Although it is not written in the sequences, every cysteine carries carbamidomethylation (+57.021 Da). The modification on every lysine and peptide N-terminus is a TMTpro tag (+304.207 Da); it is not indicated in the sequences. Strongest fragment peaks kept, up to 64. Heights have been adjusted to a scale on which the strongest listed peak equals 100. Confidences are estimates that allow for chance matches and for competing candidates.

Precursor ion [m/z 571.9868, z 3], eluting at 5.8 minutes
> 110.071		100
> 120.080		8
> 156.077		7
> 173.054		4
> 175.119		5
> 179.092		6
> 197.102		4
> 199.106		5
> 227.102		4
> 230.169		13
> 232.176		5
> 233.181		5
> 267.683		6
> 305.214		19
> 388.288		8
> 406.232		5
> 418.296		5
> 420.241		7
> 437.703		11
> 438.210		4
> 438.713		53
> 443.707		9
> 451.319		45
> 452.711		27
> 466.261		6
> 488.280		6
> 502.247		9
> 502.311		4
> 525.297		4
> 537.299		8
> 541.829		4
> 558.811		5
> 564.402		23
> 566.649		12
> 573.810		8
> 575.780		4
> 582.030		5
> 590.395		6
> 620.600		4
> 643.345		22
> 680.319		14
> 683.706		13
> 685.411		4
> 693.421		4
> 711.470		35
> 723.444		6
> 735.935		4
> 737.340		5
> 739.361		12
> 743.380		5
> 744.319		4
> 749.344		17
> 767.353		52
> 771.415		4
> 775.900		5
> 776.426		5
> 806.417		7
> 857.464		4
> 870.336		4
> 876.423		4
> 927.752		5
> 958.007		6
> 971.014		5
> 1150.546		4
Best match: DMESHVFLK - very high
Explained intensity: 54%; Cleavages seen: 7 of 8; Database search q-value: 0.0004; Protein: Mediator of RNA polymerase II transcription subunit 15 (MED15, Q96RN5); Species: Homo sapiens; Order taken from the database: M2-E3
Peak labels:
* 110.071 = Imm-H
* 767.353 = b4
* 451.319 = y1
* 711.470 = y3
* 452.711 = b5++
* 564.402 = y2
* 305.214 = cleaved tag
* 749.344 = b4-H2O
* 680.319 = b3
* 739.361 = a4
* 443.707 = b5-H2O++
* 502.247 = b6++
* 120.080 = Imm-F
* 420.241 = b1
* 1150.546 = b7
* 575.780 = b7++

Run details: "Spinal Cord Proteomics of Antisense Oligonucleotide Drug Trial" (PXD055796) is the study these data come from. Taxonomy: Homo sapiens. Sample conditions: run type: fraction series; material: spinal cord tissue; extract: high-pH reversed-phase peptide fraction; fraction: 86. Proteolysis was carried out with trypsin. Run on Orbitrap Astral, fragmented with HCD.